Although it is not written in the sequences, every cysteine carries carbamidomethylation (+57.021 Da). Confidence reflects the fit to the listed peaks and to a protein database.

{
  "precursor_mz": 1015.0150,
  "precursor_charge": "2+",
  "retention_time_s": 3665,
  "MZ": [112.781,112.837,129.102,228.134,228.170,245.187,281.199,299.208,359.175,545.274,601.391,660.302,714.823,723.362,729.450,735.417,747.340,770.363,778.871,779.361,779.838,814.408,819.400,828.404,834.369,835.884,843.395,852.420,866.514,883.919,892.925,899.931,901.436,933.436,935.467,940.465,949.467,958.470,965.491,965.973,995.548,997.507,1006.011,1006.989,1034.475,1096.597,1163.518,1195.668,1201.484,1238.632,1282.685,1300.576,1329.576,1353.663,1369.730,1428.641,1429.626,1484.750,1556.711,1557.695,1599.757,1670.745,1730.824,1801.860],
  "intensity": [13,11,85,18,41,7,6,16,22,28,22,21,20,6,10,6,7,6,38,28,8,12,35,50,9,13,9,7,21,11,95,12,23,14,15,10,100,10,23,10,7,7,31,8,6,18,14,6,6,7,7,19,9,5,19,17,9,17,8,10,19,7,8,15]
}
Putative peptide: VKAMDDSSVTEHQKVELL, probability 0.99
Modifications: none; Chemical formula: C86H145N23O31S; Theoretical neutral mass: 2028.0198 Da; Precursor mass error: -2.1 ppm; Backbone bonds with an ion: 16 of 17; Protein match: Carnitine O-acetyltransferase (CRAT, P43155); Protein positions: 479-496; Taxon: Homo sapiens; Measured neutral mass: 2028.015 Da; Order not shown by the fragments: M4-D5
Marked peaks:
228.170	b2
245.187	y2
281.199	b3-H2O
299.208	b3
545.274	b5
601.391	y5
660.302	b6
714.823	b13²⁺
729.450	y6
747.340	b7
770.363	b14-NH3²⁺
778.871	b14²⁺
819.400	b15-H2O²⁺
828.404	b15²⁺
834.369	b8
866.514	y7
883.919	b16-H2O²⁺
892.925	b16²⁺
901.436	y16²⁺
933.436	b9
940.465	b17-H2O²⁺
949.467	b17²⁺
965.491	y17²⁺
995.548	y8
1006.011	precursor-H2O²⁺
1034.475	b10
1096.597	y9
1163.518	b11
1195.668	y10
1282.685	y11
1300.576	b12
1369.730	y12
1428.641	b13
1484.750	y13
1730.824	y15
1801.860	y16

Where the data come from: Sample from Homo sapiens. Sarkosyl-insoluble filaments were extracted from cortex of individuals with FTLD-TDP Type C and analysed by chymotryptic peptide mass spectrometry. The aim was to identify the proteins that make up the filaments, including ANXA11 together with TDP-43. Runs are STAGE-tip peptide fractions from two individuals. Experimental condition: material: prefrontal cortex, sarkosyl-insoluble filament extract; clinical group: FTLD-TDP type C; extract: sarkosyl-insoluble, chymotrypsin digest; fraction: 2. The protein sample was treated with chymotrypsin for digestion. How were the spectra acquired? On Q Exactive Plus, using HCD.